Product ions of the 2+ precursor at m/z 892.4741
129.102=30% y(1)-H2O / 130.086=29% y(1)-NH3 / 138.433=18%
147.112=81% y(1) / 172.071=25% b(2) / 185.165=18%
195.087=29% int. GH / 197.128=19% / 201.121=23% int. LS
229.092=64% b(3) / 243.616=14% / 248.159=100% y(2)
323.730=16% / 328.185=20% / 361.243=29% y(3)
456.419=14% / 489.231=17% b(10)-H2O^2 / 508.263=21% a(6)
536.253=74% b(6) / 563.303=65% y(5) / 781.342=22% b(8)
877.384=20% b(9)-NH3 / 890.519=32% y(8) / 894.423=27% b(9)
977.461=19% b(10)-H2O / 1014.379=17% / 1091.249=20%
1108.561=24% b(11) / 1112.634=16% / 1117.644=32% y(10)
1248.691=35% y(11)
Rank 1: NGGLGHMNITLLSDLTK
ID confidence: 0.99
Other contenders: none found
Elemental formula: C76H130N22O25S
Monoisotopic mass: 1782.9298 Da
Mass error: +2.1 ppm
Explained intensity: 82%
Bond coverage: 11 of 16
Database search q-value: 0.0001
Precursor neutral mass: 1782.934 Da
Order not fixed by the main ion series: N1-G2, L4-H6, T10-L11, S13-D14

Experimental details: This one is from Felis catus. Sample conditions: material: brain tissue; health: healthy. Proteolysis: trypsin. Fragmentation was carried out by HCD, with Q Exactive HF as the instrument.